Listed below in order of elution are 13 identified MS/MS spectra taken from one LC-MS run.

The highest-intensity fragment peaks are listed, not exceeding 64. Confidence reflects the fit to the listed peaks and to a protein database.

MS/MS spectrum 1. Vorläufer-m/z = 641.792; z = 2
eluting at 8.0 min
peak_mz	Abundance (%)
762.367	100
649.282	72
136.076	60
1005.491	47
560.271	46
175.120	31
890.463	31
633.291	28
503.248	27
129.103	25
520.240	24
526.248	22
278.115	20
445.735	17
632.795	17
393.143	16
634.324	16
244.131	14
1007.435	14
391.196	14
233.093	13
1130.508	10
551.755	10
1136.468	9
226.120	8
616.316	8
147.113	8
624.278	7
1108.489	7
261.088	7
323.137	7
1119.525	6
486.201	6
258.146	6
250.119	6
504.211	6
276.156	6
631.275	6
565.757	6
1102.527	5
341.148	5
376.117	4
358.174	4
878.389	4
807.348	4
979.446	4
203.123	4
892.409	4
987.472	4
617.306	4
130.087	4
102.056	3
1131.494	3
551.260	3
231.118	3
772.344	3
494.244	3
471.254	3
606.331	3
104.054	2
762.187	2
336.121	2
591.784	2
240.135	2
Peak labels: Imm-E at 102.056 | Imm-M at 104.054 | y1-H2O at 129.103 | y1-NH3 at 130.087 | y1 at 147.113 | y2-H2O at 258.146 | y2 at 276.156 | b8++ at 504.211 | p-H2O++ at 632.795 | b6 at 807.348 | b7 at 878.389 | b8 at 1007.435 | b9 at 1136.468
Best hit: MFNREEAEEK 90%
Calculated mass: 1281.5660 Da; Bonds covered: 4 of 9; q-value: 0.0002; Observed mass: 1281.569 Da
Another precursor seems to contribute: YNDKLEETDR (2+, m/z 641.80): y1 at 175.120 | b2 at 278.115 | y3 at 391.196 | b3 at 393.143 | y4 at 520.240 | b5 at 634.324 | y5 at 649.282 | y6 at 762.367 | y7 at 890.463 | b7 at 892.409 | y8 at 1005.491 | b9 at 1108.489 | y9 at 1119.525

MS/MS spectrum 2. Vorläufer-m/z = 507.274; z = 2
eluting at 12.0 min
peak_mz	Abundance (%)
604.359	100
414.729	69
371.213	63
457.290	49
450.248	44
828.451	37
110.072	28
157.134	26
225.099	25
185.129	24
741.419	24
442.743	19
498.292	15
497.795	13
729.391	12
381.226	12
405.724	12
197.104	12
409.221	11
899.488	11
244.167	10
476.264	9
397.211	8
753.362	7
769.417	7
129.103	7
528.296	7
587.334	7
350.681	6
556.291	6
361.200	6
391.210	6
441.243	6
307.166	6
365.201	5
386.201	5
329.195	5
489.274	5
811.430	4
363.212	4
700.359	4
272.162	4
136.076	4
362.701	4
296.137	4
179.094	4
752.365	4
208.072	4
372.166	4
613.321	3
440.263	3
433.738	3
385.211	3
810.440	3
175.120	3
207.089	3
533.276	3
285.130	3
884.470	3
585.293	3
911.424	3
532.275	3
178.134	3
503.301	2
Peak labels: y1 at 175.120 | y6++ at 365.201 | y4 at 503.301 | y6 at 729.391
Best hit: LGNPEQSLR 90%
Calculated mass: 1012.5302 Da; Bonds covered: 3 of 8; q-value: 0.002; Observed mass: 1012.533 Da

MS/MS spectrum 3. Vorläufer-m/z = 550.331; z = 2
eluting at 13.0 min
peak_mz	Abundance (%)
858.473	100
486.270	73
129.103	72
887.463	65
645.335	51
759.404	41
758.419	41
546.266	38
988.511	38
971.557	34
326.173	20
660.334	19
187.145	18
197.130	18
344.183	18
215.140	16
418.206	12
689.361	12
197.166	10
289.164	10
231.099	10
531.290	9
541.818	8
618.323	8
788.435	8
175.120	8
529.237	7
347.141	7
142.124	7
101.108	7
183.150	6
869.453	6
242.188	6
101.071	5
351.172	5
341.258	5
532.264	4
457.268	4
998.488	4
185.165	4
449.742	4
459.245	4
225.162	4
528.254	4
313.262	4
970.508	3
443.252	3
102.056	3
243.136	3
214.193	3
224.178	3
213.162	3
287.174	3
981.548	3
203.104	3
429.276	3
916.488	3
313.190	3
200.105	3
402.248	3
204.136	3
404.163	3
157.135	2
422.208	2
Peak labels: a1 at 101.108 | Imm-E at 102.056 | y1 at 175.120 | a2 at 214.193 | b2-H2O at 224.178 | b2-NH3 at 225.162 | b2 at 242.188 | a3 at 313.262 | b3 at 341.258 | y3 at 402.248 | y4 at 531.290 | p-NH3++ at 541.818 | y5 at 660.334 | y6 at 759.404 | y7 at 858.473 | y8 at 971.557
Best hit: KIVVEENIR 98%
Calculated mass: 1098.6397 Da; Bonds covered: 7 of 8; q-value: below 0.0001; Observed mass: 1098.647 Da
Another precursor seems to contribute: ITELVQEGGR (2+, m/z 551.30): b2 at 215.140 | y3 at 289.164 | b3 at 344.183 | y4 at 418.206 | b4 at 457.268 | y5 at 546.266 | y6 at 645.335 | y7 at 758.419 | y8 at 887.463 | y9 at 988.511

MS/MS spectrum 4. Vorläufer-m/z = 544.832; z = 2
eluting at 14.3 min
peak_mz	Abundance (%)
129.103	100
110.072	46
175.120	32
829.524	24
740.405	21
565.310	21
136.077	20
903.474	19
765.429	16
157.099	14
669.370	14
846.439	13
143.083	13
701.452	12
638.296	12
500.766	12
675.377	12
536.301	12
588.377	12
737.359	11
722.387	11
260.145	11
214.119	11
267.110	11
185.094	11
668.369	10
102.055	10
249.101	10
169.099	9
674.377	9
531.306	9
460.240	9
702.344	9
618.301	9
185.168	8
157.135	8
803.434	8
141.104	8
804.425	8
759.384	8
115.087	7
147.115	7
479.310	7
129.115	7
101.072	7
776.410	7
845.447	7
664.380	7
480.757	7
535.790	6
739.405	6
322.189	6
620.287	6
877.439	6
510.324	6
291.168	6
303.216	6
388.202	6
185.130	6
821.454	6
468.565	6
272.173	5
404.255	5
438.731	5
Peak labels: Imm-Q at 101.072 | y1-H2O at 129.103 | y1 at 147.115 | b2 at 260.145 | y3 at 291.168 | b3 at 388.202 | y4 at 404.255 | y9++ at 479.310 | y6 at 588.377 | y7 at 701.452 | y8 at 829.524
Best hit: MKQIAIISGK 90%
Calculated mass: 1087.6424 Da; Bonds covered: 7 of 9; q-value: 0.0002; Observed mass: 1087.649 Da

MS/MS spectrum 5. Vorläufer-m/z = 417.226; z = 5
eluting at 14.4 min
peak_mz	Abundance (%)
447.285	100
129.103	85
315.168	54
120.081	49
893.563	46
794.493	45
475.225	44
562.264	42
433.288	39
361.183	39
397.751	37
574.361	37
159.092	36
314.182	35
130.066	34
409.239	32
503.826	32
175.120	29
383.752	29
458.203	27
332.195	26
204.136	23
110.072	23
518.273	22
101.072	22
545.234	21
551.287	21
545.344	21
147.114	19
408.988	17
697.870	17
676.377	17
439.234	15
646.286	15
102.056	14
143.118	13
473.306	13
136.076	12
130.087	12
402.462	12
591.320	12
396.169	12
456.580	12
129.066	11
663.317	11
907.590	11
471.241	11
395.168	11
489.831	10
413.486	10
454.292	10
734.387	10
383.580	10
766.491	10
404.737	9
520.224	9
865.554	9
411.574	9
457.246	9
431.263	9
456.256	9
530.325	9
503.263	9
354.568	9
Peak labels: a2 at 101.072 | Imm-E at 102.056 | Imm-H at 110.072 | b2 at 129.066 | y1-H2O at 129.103 | y1-NH3 at 130.087 | y1 at 147.114 | Imm-W at 159.092 | y2 at 204.136 | y3-H2O at 314.182 | y3-NH3 at 315.168 | y3 at 332.195 | b4 at 395.168 | y4 at 431.263 | b9++ at 471.241 | b15+++ at 551.287 | b13++ at 697.870
Best hit: GAEHPHLAQKPEVWAVQGK 90%
Calculated mass: 2081.0807 Da; Bonds covered: 8 of 18; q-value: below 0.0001; Observed mass: 2081.094 Da
Another precursor seems to contribute: AKERPLVVLTSNGER (4+, m/z 417.99): y1 at 175.120 | y3 at 361.183 | y4 at 475.225 | y5 at 562.264 | b7 at 794.493 | b8 at 893.563

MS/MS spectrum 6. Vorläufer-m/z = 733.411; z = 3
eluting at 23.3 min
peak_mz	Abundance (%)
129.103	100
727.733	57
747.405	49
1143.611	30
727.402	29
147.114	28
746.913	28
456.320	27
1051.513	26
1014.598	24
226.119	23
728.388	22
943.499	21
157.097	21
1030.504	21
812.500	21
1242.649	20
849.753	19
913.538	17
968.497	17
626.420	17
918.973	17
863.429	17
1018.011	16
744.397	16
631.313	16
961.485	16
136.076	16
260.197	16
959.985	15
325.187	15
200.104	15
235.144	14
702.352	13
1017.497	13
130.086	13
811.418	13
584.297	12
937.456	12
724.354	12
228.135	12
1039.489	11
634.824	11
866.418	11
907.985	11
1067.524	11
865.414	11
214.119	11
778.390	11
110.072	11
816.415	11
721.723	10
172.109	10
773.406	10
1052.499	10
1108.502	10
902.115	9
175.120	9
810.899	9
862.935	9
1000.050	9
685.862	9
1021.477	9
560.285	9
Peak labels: Imm-H at 110.072 | y1-H2O at 129.103 | y1-NH3 at 130.086 | Imm-Y at 136.076 | y1 at 147.114 | a2 at 172.109 | b2 at 200.104 | y2 at 260.197 | b6++ at 325.187 | y4 at 456.320 | b10-NH3++ at 584.297 | y6 at 626.420 | b11-NH3++ at 634.824 | p-H2O+++ at 727.402 | p-NH3+++ at 727.733 | b13-NH3++ at 778.390 | y7 at 812.500 | b15-H2O++ at 862.935 | b15-NH3++ at 863.429 | y15++ at 907.985 | y8 at 913.538 | y16++ at 943.499 | b17-NH3++ at 961.485 | y17++ at 1000.050 | y9 at 1014.598 | b9-NH3 at 1039.489
Best hit: QAIAHKDYEKTTWGLPVIK 99%
Calculated mass: 2197.1895 Da; Bonds covered: 11 of 18; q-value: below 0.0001; Observed mass: 2197.211 Da

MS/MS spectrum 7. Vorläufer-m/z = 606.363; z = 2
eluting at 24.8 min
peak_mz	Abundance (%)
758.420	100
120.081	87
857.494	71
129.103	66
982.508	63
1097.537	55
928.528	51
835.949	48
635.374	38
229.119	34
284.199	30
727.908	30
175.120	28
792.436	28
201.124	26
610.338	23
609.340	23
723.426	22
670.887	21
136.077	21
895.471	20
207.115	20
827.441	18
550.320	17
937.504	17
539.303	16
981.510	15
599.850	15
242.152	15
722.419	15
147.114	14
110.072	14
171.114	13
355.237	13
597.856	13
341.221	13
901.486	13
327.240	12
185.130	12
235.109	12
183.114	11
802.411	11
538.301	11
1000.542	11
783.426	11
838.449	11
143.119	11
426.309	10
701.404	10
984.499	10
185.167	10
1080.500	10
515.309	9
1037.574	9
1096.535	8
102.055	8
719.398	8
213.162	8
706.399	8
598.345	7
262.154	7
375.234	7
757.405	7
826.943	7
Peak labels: Imm-E at 102.055 | a2 at 143.119 | b2 at 171.114 | y1 at 175.120 | GLA internal at 242.152 | b3 at 284.199 | a4 at 327.240 | GLAV internal at 341.221 | b4 at 355.237 | p-NH3++ at 597.856 | y6 at 701.404 | y7 at 758.420 | y8 at 857.494 | y9 at 928.528
Best hit: LGLAVGNAEVIR 99%
Calculated mass: 1210.7034 Da; Bonds covered: 6 of 11; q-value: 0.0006; Observed mass: 1210.711 Da

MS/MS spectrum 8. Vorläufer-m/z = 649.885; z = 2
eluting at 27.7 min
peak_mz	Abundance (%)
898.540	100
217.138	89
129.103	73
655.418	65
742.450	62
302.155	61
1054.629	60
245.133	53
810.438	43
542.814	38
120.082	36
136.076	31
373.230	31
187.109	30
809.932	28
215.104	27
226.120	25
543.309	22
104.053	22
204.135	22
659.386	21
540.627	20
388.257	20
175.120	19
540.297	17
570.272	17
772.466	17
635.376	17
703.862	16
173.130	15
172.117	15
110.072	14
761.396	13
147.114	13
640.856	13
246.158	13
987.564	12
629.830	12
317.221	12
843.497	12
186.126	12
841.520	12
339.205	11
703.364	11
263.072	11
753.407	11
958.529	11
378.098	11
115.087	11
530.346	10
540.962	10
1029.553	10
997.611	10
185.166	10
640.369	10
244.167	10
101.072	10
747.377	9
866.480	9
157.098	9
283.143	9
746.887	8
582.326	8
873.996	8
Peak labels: Imm-M at 104.053 | y1-H2O at 129.103 | y1 at 147.114 | GV internal at 157.098 | y2-H2O at 186.126 | y2-NH3 at 187.109 | y2 at 204.135 | a2 at 217.138 | b2 at 245.133 | b3 at 302.155 | y3 at 317.221 | PGIA internal at 339.205 | y4 at 388.257 | y7 at 655.418 | y8 at 742.450 | y9 at 841.520 | y10 at 898.540 | y11 at 997.611 | y12 at 1054.629
Best hit: MLGVGVSPGIAIGK 99%
Calculated mass: 1297.7428 Da; Bonds covered: 10 of 13; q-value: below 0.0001; Observed mass: 1297.755 Da

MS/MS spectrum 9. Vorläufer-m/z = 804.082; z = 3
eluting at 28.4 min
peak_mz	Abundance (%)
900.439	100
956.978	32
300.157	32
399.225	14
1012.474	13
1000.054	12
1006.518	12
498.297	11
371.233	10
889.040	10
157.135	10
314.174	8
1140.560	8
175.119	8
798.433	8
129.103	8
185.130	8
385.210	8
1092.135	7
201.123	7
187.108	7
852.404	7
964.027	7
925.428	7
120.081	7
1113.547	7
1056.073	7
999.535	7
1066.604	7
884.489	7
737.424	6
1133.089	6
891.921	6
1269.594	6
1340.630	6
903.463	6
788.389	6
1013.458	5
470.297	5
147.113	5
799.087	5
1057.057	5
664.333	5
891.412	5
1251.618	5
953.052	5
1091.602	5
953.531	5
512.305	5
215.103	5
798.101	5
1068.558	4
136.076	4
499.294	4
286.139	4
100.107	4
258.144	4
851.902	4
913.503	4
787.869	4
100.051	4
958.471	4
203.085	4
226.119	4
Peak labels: Imm-F at 120.081 | a2 at 157.135 | y1 at 175.119 | b2 at 185.130 | DV-CO internal at 187.108 | DV internal at 215.103 | PGA internal at 226.119 | EK internal at 258.144 | ADV internal at 286.139 | b3 at 300.157 | DVV internal at 314.174 | ADVV internal at 385.210 | b4 at 399.225 | a5 at 470.297 | b5 at 498.297 | y14++ at 787.869 | y16++ at 851.902 | y16++ isotope at 852.404 | y17-H2O++ at 891.412 | y17-NH3++ at 891.921 | y17++ at 900.439 | y8 at 925.428 | y18++ at 956.978 | y19++ at 1006.518 | y9 at 1012.474 | y21++ at 1113.547 | y10 at 1140.560 | y11-H2O at 1251.618 | y11 at 1269.594 | y12 at 1340.630
Best hit: LADVVLPGASFAEKSGTFTNTER 99%
Calculated mass: 2409.2176 Da; Bonds covered: 13 of 22; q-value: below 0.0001; Observed mass: 2409.224 Da

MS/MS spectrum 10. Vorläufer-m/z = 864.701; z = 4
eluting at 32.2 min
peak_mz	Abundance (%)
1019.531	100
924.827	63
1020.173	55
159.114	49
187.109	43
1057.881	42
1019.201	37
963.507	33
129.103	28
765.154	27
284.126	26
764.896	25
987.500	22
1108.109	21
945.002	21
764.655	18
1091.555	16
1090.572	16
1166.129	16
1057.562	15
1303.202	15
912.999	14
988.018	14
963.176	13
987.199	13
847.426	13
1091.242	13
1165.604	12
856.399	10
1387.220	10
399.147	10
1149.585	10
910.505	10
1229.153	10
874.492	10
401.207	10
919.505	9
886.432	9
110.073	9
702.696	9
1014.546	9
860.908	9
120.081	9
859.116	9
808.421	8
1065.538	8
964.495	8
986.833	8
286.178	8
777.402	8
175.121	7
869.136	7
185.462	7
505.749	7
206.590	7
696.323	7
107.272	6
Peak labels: Imm-F at 120.081 | a2 at 159.114 | y1 at 175.121 | b2 at 187.109 | DPA internal at 284.126 | b3 at 286.178 | b4 at 401.207 | y24+++ at 924.827 | y16++ at 945.002 | y25+++ at 963.176 | y25+++ isotope at 963.507 | y26+++ at 986.833 | y8 at 987.500 | y27+++ at 1019.201 | y27+++ isotope at 1019.531 | y28+++ at 1057.562 | y29+++ at 1090.572 | y19++ at 1108.109 | y21++ at 1229.153
Best hit: SVVDPADPAFQNPTKPVGPFFTREQAEELIR 90%
Calculated mass: 3454.7521 Da; Bonds covered: 11 of 30; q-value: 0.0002; Observed mass: 3454.775 Da

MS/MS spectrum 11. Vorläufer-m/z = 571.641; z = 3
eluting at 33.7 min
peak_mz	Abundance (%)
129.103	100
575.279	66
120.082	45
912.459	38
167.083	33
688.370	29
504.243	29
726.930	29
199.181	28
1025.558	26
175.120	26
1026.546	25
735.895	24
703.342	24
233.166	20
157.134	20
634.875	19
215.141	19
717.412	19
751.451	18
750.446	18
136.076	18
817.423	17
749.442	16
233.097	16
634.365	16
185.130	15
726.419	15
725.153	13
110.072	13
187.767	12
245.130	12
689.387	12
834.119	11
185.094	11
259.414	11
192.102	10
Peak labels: Imm-H at 110.072 | Imm-F at 120.082 | y1 at 175.120 | a2 at 233.166 | y4 at 504.243 | y5 at 575.279 | y6 at 688.370 | b9 at 912.459 | b10 at 1025.558
Best hit: FLGGHTLGELLAAEER 90%
Calculated mass: 1711.8893 Da; Bonds covered: 5 of 15; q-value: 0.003; Observed mass: 1711.901 Da

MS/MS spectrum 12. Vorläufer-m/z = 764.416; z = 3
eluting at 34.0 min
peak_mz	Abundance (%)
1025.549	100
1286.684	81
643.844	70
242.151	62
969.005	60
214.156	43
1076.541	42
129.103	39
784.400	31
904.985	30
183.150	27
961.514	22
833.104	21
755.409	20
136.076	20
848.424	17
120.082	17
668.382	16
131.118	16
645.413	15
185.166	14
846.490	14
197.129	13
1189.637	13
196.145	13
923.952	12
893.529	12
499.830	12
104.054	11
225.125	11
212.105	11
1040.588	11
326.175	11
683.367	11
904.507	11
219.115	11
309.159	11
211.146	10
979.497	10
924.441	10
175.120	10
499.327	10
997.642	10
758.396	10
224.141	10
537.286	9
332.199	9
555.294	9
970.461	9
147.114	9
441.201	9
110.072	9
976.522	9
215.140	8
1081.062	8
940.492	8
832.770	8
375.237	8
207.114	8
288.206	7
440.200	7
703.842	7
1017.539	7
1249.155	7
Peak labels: Imm-F at 120.082 | y1 at 175.120 | a2 at 214.156 | b2-H2O at 224.141 | b2-NH3 at 225.125 | b2 at 242.151 | y3 at 375.237 | y13++ at 784.400 | y14++ at 848.424 | y16++ at 940.492 | y17++ at 969.005 | y18++ at 1025.549 | y19-NH3++ at 1081.062
Best hit: LQLGALQPTRDFNFVTDTVR 90%
Calculated mass: 2290.2070 Da; Bonds covered: 7 of 19; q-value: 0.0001; Observed mass: 2290.226 Da

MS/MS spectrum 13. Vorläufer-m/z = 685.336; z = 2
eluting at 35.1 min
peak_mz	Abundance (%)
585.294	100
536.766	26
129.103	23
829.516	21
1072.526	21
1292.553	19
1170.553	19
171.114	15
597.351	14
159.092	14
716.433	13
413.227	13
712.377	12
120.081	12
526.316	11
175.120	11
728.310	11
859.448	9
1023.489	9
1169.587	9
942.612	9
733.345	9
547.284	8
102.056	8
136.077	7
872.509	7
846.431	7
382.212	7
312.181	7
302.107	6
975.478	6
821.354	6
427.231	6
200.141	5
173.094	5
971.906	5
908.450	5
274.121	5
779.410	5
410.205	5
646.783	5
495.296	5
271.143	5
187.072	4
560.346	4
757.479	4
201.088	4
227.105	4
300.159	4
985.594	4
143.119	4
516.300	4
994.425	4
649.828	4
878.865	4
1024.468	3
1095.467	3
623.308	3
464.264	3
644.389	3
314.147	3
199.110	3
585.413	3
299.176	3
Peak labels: Imm-E at 102.056 | Imm-W at 159.092 | a2 at 173.094 | y1 at 175.120 | b2 at 201.088 | IAD internal at 300.159 | y8++ at 536.766 | y3 at 547.284 | y9++ at 585.294 | PPEIAD internal at 623.308 | y5 at 733.345 | y6 at 846.431 | y7 at 975.478 | y8 at 1072.526 | y9 at 1169.587
Best hit: AEPPEIADWWR 99%
Calculated mass: 1368.6463 Da; Bonds covered: 7 of 10; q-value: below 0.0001; Observed mass: 1368.657 Da
Another precursor seems to contribute: LGANAILGVSLAAAK (2+, m/z 684.92): b2 at 171.114 | b5 at 427.231 | y6 at 560.346 | y8 at 716.433 | y9 at 829.516

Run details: The analysed material came from Acididesulfobacillus acetoxydans. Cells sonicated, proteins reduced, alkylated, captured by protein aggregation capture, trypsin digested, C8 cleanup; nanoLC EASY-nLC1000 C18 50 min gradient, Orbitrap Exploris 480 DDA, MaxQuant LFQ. Recorded for this sample: strain: DSM 29876; material: cells; medium: anoxic basal medium with glycerol and yeast extract; time: mid-exponential phase; treatment: nitrate as electron acceptor (20 mM nitrate). Enzyme used for proteolysis: trypsin. Precursors were fragmented using HCD; instrument: Orbitrap Exploris 480.